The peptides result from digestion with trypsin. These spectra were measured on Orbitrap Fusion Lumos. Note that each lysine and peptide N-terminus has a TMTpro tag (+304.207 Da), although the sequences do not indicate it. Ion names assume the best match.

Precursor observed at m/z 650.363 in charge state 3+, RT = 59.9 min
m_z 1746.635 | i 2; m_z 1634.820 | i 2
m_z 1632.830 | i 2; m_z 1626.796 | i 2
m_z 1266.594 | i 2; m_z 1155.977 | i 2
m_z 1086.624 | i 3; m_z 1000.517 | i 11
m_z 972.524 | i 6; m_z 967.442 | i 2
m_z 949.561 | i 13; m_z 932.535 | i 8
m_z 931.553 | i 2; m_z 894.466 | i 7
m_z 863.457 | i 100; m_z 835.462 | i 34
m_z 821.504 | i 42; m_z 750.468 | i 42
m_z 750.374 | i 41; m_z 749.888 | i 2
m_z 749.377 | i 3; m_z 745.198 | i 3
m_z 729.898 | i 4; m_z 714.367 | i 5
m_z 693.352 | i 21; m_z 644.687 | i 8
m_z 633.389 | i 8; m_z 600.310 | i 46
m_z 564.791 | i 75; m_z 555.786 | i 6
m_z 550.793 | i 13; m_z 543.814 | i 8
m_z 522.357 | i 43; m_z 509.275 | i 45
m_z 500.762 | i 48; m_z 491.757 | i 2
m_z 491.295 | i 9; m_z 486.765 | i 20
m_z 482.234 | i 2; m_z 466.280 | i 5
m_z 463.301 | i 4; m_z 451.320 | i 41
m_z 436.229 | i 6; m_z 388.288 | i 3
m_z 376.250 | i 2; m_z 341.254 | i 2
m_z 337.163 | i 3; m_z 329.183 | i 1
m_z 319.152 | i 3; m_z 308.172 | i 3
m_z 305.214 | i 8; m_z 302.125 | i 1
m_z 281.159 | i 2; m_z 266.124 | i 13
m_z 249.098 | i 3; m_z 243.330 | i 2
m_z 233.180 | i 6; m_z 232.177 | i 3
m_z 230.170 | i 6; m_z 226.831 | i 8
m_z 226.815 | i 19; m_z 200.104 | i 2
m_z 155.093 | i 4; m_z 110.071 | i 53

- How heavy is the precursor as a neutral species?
  1948.067 Da, i.e. (m/z − 1.00728) × 3.

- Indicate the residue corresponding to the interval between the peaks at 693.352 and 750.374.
  That is a gap of 57.022, so it matches glycine (G) (residue mass 57.021).

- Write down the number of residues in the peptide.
  The peptide is 12 residues long.

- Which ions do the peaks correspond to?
  451.32: y1, 522.36: y2, 750.47: y4, 821.50: y5, 949.56: y6, 1086.62: y7, 543.81: y7++, 729.90: y11++, 491.30: b1, 693.35: b3, 750.37: b4, 863.46: b5, 1000.52: b6, 500.76: b6++, 564.79: b7++, 600.31: b8++, 714.37: b10++, 749.89: b11++, 633.39: y3-H2O, 931.55: y6-H2O, 932.54: y6-NH3, 466.28: y6-H2O++, 491.76: b6-H2O++, 555.79: b7-H2O++, 463.30: a1, 835.46: a5, 972.52: a6, 644.69: prec-NH3+++, 200.10: QA internal, 266.12: HQ internal, 308.17: GLH internal, 337.16: HQA internal, 436.23: GLHQ internal, 110.07: H immonium, 305.21: intact tag

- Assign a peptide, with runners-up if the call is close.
  WSDGLHQAVEAK
Confidence: confident
Alternative assignments: n/a